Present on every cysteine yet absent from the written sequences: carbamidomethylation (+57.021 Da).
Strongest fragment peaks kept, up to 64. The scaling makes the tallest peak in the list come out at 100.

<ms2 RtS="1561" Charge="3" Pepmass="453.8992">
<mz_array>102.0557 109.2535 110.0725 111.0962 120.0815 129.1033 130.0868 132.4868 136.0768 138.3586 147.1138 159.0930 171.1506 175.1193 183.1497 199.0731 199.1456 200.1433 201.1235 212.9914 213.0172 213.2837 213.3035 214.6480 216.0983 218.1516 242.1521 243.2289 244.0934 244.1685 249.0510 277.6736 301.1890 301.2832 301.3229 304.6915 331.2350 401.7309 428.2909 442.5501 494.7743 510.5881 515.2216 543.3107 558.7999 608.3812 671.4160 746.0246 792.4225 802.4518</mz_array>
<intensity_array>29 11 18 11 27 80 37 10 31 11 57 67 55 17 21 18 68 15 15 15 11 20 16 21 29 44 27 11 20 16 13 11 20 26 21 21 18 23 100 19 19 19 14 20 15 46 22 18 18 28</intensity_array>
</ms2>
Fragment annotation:
102.0557  immonium E
129.1033  y1-H2O
130.0868  y1-NH3
147.1138  y1
159.0930  immonium W
201.1235  y2-NH3
214.6480  y4++
216.0983  a2
218.1516  y2
244.0934  b2
331.2350  y3
401.7309  y7++
428.2909  y4
494.7743  y8++
515.2216  b9++
543.3107  y5
558.7999  y10++
671.4160  y6
802.4518  y7
Suggested sequence: NEGAWMKDPLAK
Reliability: 99%
PTMs: none; Molecular formula: C60H94N16O18S; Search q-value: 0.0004; Residues whose order the peaks leave open: N1-E2, G3-A4

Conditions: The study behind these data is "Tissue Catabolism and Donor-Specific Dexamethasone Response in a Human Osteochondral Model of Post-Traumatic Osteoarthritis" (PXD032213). Source species: Homo sapiens. Enzyme: trypsin. The spectra come from Q Exactive HF-X, and fragmentation was by HCD.